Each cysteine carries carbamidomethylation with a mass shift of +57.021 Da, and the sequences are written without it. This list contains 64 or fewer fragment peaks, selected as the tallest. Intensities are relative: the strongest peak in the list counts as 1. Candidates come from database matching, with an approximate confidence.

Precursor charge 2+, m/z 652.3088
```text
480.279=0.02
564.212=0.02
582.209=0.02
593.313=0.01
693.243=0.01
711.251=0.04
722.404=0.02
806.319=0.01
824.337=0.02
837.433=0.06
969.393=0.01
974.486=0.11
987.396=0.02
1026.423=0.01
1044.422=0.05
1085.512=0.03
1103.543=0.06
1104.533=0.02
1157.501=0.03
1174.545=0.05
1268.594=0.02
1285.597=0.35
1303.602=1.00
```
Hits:
- EAEHDEIYGIK (0.99)
Modified residues: none
Calculated mass: 1302.6092 Da
Precursor mass error: -4.7 ppm
Matched intensity: 76%
Bonds covered: 9 of 10
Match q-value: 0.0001
Observed mass: 1302.603 Da
Annotated peaks:
480.279  y4
582.209  b5
693.243  b6-H2O
711.251  b6
722.404  y6
806.319  b7-H2O
824.337  b7
837.433  y7
969.393  b8-H2O
974.486  y8
987.396  b8
1026.423  b9-H2O
1044.422  b9
1085.512  y9-H2O
1103.543  y9
1157.501  b10
1303.602  precursor

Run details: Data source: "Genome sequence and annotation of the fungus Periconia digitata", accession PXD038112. Sample organism: Periconia digitata. Sample details: strain: Y3 (CNCM I-4278); material: mycelium. The proteins had been digested by trypsin. The spectra were recorded on timsTOF Pro.